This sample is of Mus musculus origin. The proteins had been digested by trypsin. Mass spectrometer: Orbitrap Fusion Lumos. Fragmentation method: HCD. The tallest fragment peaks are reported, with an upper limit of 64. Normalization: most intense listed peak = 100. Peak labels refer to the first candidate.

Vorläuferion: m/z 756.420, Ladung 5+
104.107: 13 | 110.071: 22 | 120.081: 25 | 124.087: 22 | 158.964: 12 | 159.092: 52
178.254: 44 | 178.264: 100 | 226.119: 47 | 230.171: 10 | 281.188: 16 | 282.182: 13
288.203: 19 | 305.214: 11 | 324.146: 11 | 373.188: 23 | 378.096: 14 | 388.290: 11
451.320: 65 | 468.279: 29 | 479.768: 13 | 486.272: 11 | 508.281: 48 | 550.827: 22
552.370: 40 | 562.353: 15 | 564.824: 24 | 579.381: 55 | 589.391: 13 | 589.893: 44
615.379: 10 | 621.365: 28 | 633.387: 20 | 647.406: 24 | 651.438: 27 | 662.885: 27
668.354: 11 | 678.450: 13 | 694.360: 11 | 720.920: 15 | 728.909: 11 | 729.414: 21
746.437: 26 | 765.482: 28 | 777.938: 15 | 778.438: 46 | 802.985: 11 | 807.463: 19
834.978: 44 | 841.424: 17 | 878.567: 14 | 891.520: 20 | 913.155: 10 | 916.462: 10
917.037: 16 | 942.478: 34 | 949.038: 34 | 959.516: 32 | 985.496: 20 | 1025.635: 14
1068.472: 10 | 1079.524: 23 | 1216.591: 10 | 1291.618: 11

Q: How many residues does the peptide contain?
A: 26 residues in total.

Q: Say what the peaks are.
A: 451.32 y1; 579.38 y2; 778.44 b9++; 834.98 b10++; 589.89 b6++; 949.04 b12++; 765.48 y4; 120.08 immonium F; 647.41 b7++; 373.19 internal-PQF; 891.52 b11++; 633.39 b4; 562.35 y2-NH3; 720.92 b8++; 1025.64 y6; 378.10 internal-DM(ox)D; 878.57 y5; 678.45 y3; 486.27 internal-PQFL; 305.21 cleaved tag; 615.38 b4-H2O

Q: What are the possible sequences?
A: (tmtpro)-AGLSLK(tmtpro)DM(ox)DLIDVNEAFAPQFLSVQK(tmtpro) (good, 90%)

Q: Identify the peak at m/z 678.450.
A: You are looking at y3 at m/z 678.450, which corresponds to the last 3 residues (VQK), charge 1+.